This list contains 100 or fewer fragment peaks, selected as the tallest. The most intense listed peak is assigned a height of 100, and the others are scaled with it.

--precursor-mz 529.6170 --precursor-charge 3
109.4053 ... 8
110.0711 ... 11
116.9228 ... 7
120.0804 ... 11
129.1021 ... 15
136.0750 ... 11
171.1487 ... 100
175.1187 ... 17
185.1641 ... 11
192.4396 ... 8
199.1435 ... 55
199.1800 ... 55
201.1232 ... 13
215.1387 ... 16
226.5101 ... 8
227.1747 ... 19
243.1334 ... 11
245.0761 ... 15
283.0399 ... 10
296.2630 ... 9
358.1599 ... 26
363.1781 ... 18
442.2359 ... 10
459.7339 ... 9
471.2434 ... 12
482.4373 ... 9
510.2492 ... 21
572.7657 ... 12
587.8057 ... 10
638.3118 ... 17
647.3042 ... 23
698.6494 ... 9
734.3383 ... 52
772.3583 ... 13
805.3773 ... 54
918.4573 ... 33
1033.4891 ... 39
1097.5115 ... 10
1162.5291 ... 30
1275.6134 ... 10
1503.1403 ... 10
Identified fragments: y1 at 175.12; y3 at 363.18; y4 at 510.25; y5 at 647.30; y6 at 734.34; y7 at 805.38; y8 at 918.46; y8++ at 459.73; y9 at 1033.49; y10 at 1162.53; y11 at 1275.61; y11++ at 638.31; b2 at 199.14; y10-H2O++ at 572.77; a2 at 171.15; internal-LL-CO at 199.18; internal-LE-CO at 215.14; internal-LL at 227.17; internal-LE at 243.13; internal-ED at 245.08; internal-LED at 358.16; internal-LLED at 471.24; imm. H at 110.07; imm. F at 120.08
Shortlist:
1. VVLLEDLASHFGMR	99%
Modified residues: none; Elemental formula: C71H115N19O20S; Calculated mass: 1585.8286 Da; Share of listed intensity explained: 80%; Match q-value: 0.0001; From protein: DDRGK domain-containing protein 1 (DDRGK1, A0A671U8C8); Position in protein: 209-222; Precursor neutral mass: 1585.829 Da; Order taken from the database: G12-M13

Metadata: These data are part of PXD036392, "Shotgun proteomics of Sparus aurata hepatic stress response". Sample from Sparus aurata. Sample details: material: liver; trial: net handling; time: 45 days. Proteolysis was carried out with trypsin. Run on Q Exactive.